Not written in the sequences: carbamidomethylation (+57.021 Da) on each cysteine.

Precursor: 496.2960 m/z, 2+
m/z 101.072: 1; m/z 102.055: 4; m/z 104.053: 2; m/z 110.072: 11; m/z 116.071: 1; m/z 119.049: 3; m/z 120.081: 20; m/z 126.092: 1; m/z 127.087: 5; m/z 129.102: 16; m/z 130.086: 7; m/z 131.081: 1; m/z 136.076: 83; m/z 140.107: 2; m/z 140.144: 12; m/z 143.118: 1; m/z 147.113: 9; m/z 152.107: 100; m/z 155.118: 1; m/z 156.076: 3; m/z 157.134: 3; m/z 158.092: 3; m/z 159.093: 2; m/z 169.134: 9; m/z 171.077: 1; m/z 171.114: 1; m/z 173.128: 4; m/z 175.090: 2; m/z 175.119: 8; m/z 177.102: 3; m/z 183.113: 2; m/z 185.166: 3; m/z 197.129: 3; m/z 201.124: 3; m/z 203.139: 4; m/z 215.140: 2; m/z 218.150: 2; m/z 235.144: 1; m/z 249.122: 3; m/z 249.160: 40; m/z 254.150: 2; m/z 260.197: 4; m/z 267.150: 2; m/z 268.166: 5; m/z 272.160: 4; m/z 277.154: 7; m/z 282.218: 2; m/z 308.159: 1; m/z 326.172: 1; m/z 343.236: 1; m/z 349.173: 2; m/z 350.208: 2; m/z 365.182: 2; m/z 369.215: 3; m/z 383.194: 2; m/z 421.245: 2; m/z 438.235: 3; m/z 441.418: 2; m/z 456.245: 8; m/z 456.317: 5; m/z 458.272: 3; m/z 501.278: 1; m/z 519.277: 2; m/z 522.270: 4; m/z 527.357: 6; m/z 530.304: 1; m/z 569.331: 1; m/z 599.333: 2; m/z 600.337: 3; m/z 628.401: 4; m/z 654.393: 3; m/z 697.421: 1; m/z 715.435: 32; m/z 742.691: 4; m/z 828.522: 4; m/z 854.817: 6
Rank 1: YLSTAK(+68.03)LK [99%]
PTMs: crotonylation on K6
Elemental formula: C47H78N10O13
Calculated monoisotopic mass: 990.5750 Da
Precursor error: +2.5 ppm
Explained intensity: 44%
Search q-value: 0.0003
Protein: D-alanyl-D-alanine-carboxypeptidase/endopeptidase AmpH (ampH, P0AD71)
Location: 167-174
Species: Escherichia coli
Precursor neutral mass: 990.577 Da
Order not fixed by the main ion series: none
Peak labels:
147.11	y1
260.20	y2
456.32	y3
527.36	y4
628.40	y5
715.44	y6
828.52	y7
277.15	b2
129.10	y1-H2O
130.09	y1-NH3
697.42	y6-H2O
249.16	a2
369.22	int(TAK(+68.03))
456.25	int(STAK(+68.03))
136.08	Imm-Y

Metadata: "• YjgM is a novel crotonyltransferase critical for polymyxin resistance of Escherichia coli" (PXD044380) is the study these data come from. Sample origin: Escherichia coli. Conditions of this sample: material: whole-cell protein; genotype: wild type; extract: crotonyl-lysine peptide enrichment. Proteolytic enzyme: trypsin. Setup: Q Exactive, HCD.